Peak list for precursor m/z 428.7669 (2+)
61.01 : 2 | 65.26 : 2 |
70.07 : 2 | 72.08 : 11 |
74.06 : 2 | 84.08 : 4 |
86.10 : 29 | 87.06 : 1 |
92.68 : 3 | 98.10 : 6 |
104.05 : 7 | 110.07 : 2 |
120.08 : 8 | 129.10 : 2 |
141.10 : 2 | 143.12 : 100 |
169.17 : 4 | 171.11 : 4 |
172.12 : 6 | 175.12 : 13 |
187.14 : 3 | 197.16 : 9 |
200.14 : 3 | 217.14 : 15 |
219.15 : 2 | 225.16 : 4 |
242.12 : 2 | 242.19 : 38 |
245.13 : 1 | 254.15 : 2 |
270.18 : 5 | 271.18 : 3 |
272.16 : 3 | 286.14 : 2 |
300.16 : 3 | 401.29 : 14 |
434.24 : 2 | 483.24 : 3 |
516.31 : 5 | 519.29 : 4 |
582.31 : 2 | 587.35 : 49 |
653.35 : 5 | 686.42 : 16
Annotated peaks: a1 (143.12), y5 (587.35), a2 (242.19), immonium L/I (86.10), y6 (686.42), y3 (401.29), y1 (175.12), immonium V (72.08), b2 (270.18), y4 (516.31), b1 (171.11), y2-NH3 (271.18), int ADL (300.16), int VAD (286.14)
Likeliest peptide: [Carbamidomethyl]-LVADLIR, 85%
Molecular formula: C38H69N11O11 | Monoisotopic mass: 855.5178 Da | Error: +1.7 ppm | Intensity explained: 72% | Bond coverage: 5 of 6 | Precursor neutral mass: 855.519 Da | Stretches of unproven order: none

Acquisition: Proteins were subjected to digestion with trypsin. Peptides were fragmented with HCD.